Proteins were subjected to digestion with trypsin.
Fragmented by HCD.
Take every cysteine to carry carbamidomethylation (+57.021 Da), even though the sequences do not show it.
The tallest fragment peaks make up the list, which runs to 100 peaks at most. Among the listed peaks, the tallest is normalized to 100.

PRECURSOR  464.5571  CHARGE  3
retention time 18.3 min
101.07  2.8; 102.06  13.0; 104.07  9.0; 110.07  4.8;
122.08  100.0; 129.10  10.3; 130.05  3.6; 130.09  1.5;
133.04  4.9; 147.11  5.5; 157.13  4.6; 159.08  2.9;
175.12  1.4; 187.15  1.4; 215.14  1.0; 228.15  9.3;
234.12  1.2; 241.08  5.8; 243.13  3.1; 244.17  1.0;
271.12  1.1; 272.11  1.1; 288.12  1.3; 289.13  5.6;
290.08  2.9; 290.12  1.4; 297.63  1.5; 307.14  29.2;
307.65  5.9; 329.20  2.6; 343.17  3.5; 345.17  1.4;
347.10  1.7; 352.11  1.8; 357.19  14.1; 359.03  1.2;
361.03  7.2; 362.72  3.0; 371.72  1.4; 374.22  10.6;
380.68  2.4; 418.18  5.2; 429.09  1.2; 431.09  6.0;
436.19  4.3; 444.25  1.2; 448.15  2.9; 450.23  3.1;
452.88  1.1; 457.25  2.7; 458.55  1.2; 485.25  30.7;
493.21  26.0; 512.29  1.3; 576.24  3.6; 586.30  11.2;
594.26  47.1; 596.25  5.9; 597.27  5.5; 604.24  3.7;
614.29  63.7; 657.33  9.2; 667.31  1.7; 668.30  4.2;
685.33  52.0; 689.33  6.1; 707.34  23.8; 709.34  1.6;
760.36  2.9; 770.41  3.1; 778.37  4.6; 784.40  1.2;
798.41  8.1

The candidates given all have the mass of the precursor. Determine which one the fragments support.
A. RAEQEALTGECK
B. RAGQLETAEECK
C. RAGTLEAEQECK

(A)

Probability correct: 99%
Assignments:
101.07,immonium Q
102.06,immonium E
129.10,y1-H2O
130.09,y1-NH3
133.04,immonium C(cam)
147.11,y1
159.08,internal TG
187.15,internal LT-CO
215.14,internal LT
228.15,b2
234.12,b4-H2O 2+
243.13,b4 2+
288.12,internal TGE
289.13,y2-H2O
290.08,internal EC
290.12,y2-NH3
297.63,y5 2+
307.14,y2
307.65,b5 2+
329.20,a3
343.17,b6 2+
345.17,y6-H2O 2+
347.10,internal GEC
357.19,b3
380.68,y7-H2O 2+
418.18,y3-H2O
436.19,y3
448.15,internal TGEC
450.23,b8 2+
457.25,a4
458.55,precursor-H2O 3+
485.25,b4
493.21,y4
576.24,y5-H2O
586.30,a5
594.26,y5
597.27,b5-NH3
614.29,b5
657.33,a6
668.30,b6-NH3
685.33,b6
689.33,y6-H2O
707.34,y6
760.36,y7-H2O
770.41,a7
778.37,y7
798.41,b7